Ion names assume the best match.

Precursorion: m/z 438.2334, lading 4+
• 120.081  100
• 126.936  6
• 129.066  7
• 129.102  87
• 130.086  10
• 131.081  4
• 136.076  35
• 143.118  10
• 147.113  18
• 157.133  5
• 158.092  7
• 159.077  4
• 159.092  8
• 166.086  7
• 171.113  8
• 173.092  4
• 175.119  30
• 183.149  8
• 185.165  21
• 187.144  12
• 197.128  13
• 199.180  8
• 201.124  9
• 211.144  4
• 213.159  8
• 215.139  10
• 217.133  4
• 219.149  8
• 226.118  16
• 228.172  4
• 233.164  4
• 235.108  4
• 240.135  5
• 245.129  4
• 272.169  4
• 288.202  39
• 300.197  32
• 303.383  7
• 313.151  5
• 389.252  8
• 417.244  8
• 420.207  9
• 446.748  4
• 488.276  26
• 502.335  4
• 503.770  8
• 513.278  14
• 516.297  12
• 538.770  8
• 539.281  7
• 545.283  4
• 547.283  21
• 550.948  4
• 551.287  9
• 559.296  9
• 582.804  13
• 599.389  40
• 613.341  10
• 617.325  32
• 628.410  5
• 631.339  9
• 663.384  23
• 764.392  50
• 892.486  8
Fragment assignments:
- 175.12: y1 +R
- 288.20: y2 +I
- 417.24: y3 +E
- 488.28: y4 +A
- 617.33: y5 +E
- 764.39: y6 +F
- 892.49: y7 +K
- 446.75: y7++
- 503.77: y8++ +N
- 547.28: y9++ +S
- 582.80: y10++ +A
- 550.95: y14+++
- 228.17: b2 +VK
- 158.09: y1-NH3
- 538.77: y9-NH3++
- 211.14: b2-NH3
- 120.08: imm F
Candidates, best first:
1. VKEQTASNKFEAEIR [secure]
Calculated monoisotopic mass: 1748.9057 Da
Error: -0.7 ppm
Explained intensity: 40%
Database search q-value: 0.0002

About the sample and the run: The protease here was trypsin. The experiment used HCD for fragmentation.